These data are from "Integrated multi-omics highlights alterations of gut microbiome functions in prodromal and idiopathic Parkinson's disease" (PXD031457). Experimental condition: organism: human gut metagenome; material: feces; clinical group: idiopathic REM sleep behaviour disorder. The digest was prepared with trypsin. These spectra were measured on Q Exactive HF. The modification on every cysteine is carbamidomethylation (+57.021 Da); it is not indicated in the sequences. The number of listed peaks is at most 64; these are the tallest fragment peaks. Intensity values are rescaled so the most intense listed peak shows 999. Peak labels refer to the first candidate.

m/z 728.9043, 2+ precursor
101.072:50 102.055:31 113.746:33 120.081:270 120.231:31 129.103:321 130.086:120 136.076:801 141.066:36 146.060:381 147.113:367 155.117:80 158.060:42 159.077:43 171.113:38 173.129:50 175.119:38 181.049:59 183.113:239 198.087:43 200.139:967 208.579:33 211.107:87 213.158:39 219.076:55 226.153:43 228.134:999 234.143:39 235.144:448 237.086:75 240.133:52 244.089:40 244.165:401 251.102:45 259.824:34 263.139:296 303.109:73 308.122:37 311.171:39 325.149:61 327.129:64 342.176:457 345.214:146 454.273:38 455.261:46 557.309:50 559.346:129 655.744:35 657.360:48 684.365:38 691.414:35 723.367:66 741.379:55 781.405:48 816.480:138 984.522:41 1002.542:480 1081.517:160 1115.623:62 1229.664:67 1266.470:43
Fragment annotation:
- 147.11: y1+
- 244.17: y2+
- 345.21: y3+
- 559.35: y5+
- 816.48: y8+
- 1002.54: y10+
- 1115.62: y11+
- 1229.66: y12+
- 228.13: b2+
- 342.18: b3+
- 455.26: b4+
- 129.10: y1-H2O+
- 130.09: y1-NH3+
- 226.15: y2-H2O+
- 984.52: y10-H2O+
- 211.11: b2-NH3+
- 325.15: b3-NH3+
- 200.14: a2+
- 141.07: int. GT-H2O
- 159.08: int. GT
- 171.11: int. IG
- 102.06: imm E
Hits: {"NLNIGEGTVTLTPK": "near certain, 99%"}
Mods: none
Formula: C63H109N17O22
Calculated mass: 1455.7933 Da
Precursor error: +0.5 ppm
Share of listed intensity explained: 55%
Neutral mass: 1455.794 Da
Peptide ends: one end was not made by the enzyme
Residues whose order the peaks leave open: N1-L2, G5-E6, G7-V9, T10-L11